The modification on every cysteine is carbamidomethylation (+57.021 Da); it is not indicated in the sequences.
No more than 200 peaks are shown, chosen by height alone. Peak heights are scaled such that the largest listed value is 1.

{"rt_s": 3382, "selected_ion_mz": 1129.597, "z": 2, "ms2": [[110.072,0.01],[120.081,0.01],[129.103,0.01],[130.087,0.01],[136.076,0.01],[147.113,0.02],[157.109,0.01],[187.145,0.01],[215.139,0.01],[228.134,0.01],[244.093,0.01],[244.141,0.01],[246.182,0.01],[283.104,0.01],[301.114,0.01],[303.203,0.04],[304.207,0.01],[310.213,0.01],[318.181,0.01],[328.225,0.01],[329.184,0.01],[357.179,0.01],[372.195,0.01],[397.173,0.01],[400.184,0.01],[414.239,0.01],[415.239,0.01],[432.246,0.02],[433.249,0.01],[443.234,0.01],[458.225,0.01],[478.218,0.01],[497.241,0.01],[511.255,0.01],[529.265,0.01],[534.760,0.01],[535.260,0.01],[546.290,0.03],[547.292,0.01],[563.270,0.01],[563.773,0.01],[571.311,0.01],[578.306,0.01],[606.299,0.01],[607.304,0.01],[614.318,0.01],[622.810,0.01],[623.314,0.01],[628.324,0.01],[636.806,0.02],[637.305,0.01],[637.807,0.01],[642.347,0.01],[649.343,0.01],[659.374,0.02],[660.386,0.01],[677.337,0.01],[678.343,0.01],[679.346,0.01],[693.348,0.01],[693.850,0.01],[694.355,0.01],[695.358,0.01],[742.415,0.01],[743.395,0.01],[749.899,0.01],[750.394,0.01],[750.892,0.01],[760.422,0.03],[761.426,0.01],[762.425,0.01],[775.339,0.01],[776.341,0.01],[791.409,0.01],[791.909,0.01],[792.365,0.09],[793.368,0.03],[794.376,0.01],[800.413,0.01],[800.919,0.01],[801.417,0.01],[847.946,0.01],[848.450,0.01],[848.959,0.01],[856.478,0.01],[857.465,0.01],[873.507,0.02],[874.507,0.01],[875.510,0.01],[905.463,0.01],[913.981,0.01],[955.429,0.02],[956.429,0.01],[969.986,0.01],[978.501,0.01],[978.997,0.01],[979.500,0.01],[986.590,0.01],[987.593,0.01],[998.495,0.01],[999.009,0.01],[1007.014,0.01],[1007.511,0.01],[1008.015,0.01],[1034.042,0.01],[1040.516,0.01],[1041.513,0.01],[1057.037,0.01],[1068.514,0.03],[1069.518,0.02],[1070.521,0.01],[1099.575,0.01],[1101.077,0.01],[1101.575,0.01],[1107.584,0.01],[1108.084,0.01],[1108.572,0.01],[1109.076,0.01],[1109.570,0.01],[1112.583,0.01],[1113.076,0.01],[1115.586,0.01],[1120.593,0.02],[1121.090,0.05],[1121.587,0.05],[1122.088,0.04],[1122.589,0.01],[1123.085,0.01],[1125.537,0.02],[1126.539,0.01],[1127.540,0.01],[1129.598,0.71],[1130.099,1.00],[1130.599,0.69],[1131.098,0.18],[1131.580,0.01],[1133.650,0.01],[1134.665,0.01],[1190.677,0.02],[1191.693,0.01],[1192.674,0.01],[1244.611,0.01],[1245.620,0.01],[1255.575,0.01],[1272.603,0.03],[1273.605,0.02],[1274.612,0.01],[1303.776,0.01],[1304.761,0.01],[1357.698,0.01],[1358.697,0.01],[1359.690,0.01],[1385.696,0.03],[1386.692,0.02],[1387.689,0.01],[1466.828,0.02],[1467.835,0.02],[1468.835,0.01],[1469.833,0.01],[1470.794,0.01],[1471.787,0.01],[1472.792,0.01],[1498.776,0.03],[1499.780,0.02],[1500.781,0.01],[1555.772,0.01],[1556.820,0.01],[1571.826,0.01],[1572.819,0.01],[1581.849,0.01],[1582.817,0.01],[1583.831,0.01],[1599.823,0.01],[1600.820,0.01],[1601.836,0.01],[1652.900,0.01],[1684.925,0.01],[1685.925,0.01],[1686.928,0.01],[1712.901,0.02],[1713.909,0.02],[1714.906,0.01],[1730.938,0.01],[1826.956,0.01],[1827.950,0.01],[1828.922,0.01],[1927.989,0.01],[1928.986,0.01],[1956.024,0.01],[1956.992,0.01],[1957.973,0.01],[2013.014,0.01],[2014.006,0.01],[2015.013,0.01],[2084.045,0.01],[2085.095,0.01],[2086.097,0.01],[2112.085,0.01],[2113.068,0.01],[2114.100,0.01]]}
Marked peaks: 147.113 is y1+ +K, 246.182 is y2+ +V, 303.203 is y3+ +G, 432.246 is y4+ +E, 546.290 is y5+ +N, 659.374 is y6+ +L, 760.422 is y7+ +T, 873.507 is y8+ +L, 986.590 is y9+ +I, 1133.650 is y10+ +F, 1190.677 is y11+ +G, 1303.776 is y12+ +I, 1466.828 is y13+ +Y, 1581.849 is y14+ +D, 1652.900 is y15+ +A, 244.141 is b2+ +RS, 443.234 is b4+ +QA, 606.299 is b5+ +Y, 677.337 is b6+ +A, 792.365 is b7+ +D, 955.429 is b8+ +Y, 1068.514 is b9+ +I, 1125.537 is b10+ +G, 563.270 is b10++, 1272.603 is b11+ +F, 636.806 is b11++, 1385.696 is b12+ +I, 693.348 is b12++, 1498.776 is b13+ +L, 1599.823 is b14+ +T, 800.413 is b14++, 1712.901 is b15+ +L, 1826.956 is b16+ +N, 913.981 is b16++, 978.501 is b17++ +E, 2013.014 is b18+ +G, 1007.014 is b18++, 2112.085 is b19+ +V, 129.103 is y1-H2O+, 130.087 is y1-NH3+, 414.239 is y4-H2O+, 529.265 is y5-NH3+, 642.347 is y6-NH3+, 742.415 is y7-H2O+, 743.395 is y7-NH3+, 856.478 is y8-NH3+, 775.339 is b7-NH3+, 1255.575 is b11-NH3+, 791.409 is b14-H2O++, 847.946 is b15-H2O++, 905.463 is b16-NH3++, 969.986 is b17-NH3++, 998.495 is b18-NH3++, 415.239 is a4+, 578.306 is a5+, 649.343 is a6+, 1040.516 is a9+, 1244.611 is a11+, 1357.698 is a12+, 1571.826 is a14+, 1120.593 is prec-H2O++, 1121.090 is prec-NH3++, 1129.598 is prec++, 187.145 is LT-CO internal, 215.139 is LT internal, 228.134 is LN internal, 244.093 is NE internal, 283.104 is NEG-H2O internal, 301.114 is NEG internal, 310.213 is ILT-H2O internal, 318.181 is IGF internal, 328.225 is ILT internal, 329.184 is TLN internal, 357.179 is LNE internal, 400.184 is NEGV internal, 458.225 is TLNE internal, 120.081 is F immonium, 136.076 is Y immonium, 304.207 is y3+ M+1, 433.249 is y4+ M+1, 547.292 is y5+ M+1, 563.773 is b10++ M+1, 607.304 is b5+ M+1, 637.305 is b11++ M+1, 637.807 is b11++ M+2, 678.343 is b6+ M+1, 679.346 is b6+ M+2, 693.850 is b12++ M+1, 694.355 is b12++ M+2, 761.426 is y7+ M+1, 762.425 is y7+ M+2, 776.341 is b7-NH3+ M+1, 791.909 is b14-H2O++ M+1, 793.368 is b7+ M+1, 794.376 is b7+ M+2, 800.919 is b14++ M+1, 801.417 is b14++ M+2, 848.450 is b15-H2O++ M+1, 848.959 is b15-H2O++ M+2, 874.507 is y8+ M+1, 875.510 is y8+ M+2, 956.429 is b8+ M+1, 978.997 is b17++ M+1, 979.500 is b17++ M+2, 987.593 is y9+ M+1, 1007.511 is b18++ M+1, 1008.015 is b18++ M+2, 1041.513 is a9+ M+1, 1069.518 is b9+ M+1, 1070.521 is b9+ M+2, 1121.587 is prec-NH3++ M+1, 1122.088 is prec-NH3++ M+2, 1122.589 is prec-NH3++ M+3, 1126.539 is b10+ M+1, 1127.540 is b10+ M+2, 1130.099 is prec++ M+1, 1130.599 is prec++ M+2, 1131.098 is prec++ M+3, 1245.620 is a11+ M+1, 1273.605 is b11+ M+1, 1274.612 is b11+ M+2, 1358.697 is a12+ M+1, 1359.690 is a12+ M+2, 1386.692 is b12+ M+1, 1387.689 is b12+ M+2, 1467.835 is y13+ M+1, 1468.835 is y13+ M+2, 1469.833 is y13+ M+3, 1499.780 is b13+ M+1, 1500.781 is b13+ M+2, 1572.819 is a14+ M+1, 1600.820 is b14+ M+1, 1601.836 is b14+ M+2, 1713.909 is b15+ M+1, 1714.906 is b15+ M+2, 1827.950 is b16+ M+1, 2014.006 is b18+ M+1, 2015.013 is b18+ M+2
ID: RSQAYADYIGFILTLNEGVK
Certainty: 99%
Competing matches: n/a
Modifications: none
Formula: C103H160N26O31
Calculated monoisotopic mass: 2257.1743 Da
Share of listed intensity explained: 94%
From protein: Serine/threonine-protein phosphatase 2A activator (PTPA, Q15257)
Location: 41-60
Organism: Homo sapiens
Neutral mass: 2257.179 Da
Order not shown by the fragments: R1-S2, Q3-A4

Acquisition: The biological material was derived from Homo sapiens. The peptides come from proteins digested with trypsin. For these spectra the fragmentation method was HCD.